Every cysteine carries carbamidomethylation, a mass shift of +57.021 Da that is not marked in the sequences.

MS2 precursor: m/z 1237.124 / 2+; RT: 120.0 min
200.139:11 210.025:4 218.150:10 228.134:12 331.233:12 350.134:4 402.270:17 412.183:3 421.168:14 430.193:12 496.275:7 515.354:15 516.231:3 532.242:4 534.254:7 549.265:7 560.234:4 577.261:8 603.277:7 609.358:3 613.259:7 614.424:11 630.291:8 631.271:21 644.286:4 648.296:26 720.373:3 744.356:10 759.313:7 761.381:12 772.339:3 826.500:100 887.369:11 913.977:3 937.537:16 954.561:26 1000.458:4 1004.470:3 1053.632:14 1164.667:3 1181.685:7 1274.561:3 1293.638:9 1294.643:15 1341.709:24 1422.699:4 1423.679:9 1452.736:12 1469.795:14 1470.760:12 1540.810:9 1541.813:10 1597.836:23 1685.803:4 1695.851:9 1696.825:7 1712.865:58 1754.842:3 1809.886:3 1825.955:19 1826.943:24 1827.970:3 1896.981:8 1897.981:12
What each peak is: 218.150: y2, 331.233: y3, 402.270: y4, 515.354: y5, 614.424: y6, 826.500: y8, 954.561: y9, 1053.632: y10, 1181.685: y11, 1341.709: y12, 1540.810: y14, 1597.836: y15, 1712.865: y16, 1825.955: y17, 1896.981: y18, 228.134: b2, 430.193: b4, 577.261: b5, 648.296: b6, 761.381: b7, 1004.470: b10, 937.537: y9-NH3, 1164.667: y11-NH3, 1452.736: y13-NH3, 1695.851: y16-NH3, 412.183: b4-H2O, 560.234: b5-NH3, 630.291: b6-H2O, 631.271: b6-NH3, 744.356: b7-NH3, 200.139: a2, 549.265: a5, 350.134: internal SDF, 421.168: internal SDFA, 496.275: internal PDVLA, 609.358: internal PDVLAL, 1541.813: y14 isotope, 1897.981: y18 isotope
Peptide candidates:
1. NLSDFAIN[Deamidated]GAQCQVQPDVLALAK: very strong, 99%
Chemical formula: C107H173N29O36S; Calculated monoisotopic mass: 2472.2319 Da; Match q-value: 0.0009; Protein's organism: Pseudomonas aeruginosa

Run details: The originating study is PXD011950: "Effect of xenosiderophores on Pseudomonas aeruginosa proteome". Sample source (organism): Pseudomonas aeruginosa PAO1. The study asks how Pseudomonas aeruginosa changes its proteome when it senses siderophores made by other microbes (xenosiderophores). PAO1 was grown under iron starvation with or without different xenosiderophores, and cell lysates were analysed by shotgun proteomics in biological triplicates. Conditions of this sample: strain: PAO1; material: cell lysate; medium: iron-starvation medium. Peptides were produced with trypsin as the protease. Instrument of acquisition: Q Exactive.